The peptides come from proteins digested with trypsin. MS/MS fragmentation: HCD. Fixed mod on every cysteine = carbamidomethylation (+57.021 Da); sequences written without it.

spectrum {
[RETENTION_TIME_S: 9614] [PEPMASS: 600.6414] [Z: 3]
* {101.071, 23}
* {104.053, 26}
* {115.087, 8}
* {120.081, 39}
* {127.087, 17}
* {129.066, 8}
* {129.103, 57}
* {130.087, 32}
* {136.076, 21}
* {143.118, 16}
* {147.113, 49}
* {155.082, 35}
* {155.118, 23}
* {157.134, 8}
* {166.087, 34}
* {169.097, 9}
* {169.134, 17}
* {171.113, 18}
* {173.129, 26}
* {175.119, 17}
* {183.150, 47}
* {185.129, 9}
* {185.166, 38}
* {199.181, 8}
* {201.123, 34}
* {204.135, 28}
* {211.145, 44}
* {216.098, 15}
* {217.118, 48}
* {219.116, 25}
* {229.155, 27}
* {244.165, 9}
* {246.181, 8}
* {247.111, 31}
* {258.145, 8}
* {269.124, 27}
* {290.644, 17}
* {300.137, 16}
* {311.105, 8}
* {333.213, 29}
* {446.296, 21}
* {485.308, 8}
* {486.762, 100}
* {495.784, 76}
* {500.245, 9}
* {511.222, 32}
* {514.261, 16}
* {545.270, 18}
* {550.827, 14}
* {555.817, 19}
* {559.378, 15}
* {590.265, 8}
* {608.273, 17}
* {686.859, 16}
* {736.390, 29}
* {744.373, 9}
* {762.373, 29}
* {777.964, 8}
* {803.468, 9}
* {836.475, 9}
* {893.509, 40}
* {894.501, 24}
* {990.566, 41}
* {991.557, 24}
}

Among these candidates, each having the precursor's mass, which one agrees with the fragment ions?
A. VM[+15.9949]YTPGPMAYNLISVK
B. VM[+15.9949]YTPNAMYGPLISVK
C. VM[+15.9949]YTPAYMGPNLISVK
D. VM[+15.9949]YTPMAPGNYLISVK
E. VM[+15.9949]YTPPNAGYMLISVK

The answer is D, VM[+15.9949]YTPMAPGNYLISVK.

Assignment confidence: 99%
Peaks accounted for: 495.784 (y9++), 129.103 (y1-H2O+), 147.113 (y1+), 990.566 (y9+), 893.509 (y8+), 130.087 (y1-NH3+), 511.222 (b4+), 247.111 (b2+), 333.213 (y3+), 229.155 (y2-NH3+), 269.124 (internal PGN), 104.053 (imm(M)), 219.116 (a2+), 446.296 (y4+), 136.076 (imm(Y)), 545.270 (internal PGNYL), 608.273 (b5+), 300.137 (internal PMA), 559.378 (y5+), 590.265 (b5-H2O+), 246.181 (y2+)